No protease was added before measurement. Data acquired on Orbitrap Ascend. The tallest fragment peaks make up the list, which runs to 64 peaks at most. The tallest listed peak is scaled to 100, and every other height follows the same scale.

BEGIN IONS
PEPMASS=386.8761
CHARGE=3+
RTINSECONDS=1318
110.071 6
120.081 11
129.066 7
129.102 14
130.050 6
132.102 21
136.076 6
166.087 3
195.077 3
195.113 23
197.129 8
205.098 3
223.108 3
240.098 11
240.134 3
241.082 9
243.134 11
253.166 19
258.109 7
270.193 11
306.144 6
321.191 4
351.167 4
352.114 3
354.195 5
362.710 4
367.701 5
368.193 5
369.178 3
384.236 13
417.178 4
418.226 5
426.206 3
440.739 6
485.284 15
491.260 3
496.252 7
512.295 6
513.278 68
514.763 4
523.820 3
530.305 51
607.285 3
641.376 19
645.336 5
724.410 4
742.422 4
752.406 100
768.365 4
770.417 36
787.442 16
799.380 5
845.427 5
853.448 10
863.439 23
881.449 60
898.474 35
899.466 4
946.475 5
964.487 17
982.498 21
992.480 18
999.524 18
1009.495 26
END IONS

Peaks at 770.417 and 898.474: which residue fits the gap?
It works out to 128.057, which fits glutamine (Q) (residue mass 128.059).

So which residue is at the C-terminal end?
Leucine or isoleucine, symbol L/I.

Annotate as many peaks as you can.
{"132.10": "y1", "270.19": "b2", "384.24": "b3", "513.28": "b4", "641.38": "b5", "321.19": "b5++", "770.42": "b6", "898.47": "b7", "243.13": "y2-H2O", "253.17": "b2-NH3", "496.25": "b4-NH3", "752.41": "b6-H2O", "881.45": "b7-NH3", "440.74": "b7-H2O++", "485.28": "a4", "742.42": "a6", "240.10": "int(EQ-H2O)", "258.11": "int(EQ)"}

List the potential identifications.
LRNEKEQEL
P(correct): 0.99